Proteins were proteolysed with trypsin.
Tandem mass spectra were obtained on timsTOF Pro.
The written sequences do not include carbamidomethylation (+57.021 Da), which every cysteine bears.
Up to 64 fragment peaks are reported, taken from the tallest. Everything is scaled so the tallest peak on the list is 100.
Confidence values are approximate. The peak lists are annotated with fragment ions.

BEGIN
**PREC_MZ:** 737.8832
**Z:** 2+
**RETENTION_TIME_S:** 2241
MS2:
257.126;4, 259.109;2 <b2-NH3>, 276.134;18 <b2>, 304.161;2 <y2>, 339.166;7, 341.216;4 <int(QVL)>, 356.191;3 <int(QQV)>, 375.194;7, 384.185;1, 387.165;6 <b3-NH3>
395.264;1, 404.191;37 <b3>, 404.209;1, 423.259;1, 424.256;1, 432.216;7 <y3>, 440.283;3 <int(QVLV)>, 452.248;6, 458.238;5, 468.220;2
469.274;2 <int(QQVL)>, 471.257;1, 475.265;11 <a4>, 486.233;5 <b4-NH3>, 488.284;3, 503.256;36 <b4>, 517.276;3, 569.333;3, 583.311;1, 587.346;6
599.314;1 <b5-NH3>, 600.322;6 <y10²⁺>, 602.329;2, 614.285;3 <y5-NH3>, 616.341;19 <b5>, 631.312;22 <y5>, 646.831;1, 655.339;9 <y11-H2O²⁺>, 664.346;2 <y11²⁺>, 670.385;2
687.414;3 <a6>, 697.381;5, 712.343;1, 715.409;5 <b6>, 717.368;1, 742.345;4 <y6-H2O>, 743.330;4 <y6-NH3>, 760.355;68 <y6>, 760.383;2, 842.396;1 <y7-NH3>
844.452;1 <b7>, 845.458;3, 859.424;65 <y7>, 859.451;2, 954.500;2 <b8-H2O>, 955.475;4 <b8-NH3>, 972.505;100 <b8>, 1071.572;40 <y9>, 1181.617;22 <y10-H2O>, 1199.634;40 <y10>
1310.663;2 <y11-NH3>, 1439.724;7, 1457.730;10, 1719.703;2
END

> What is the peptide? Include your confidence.
  FQQVLVEQAQER 0.99

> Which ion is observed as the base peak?
The peak at m/z 972.505 comes from b8, that is, the first 8 residues (FQQVLVEQ), charge 1+.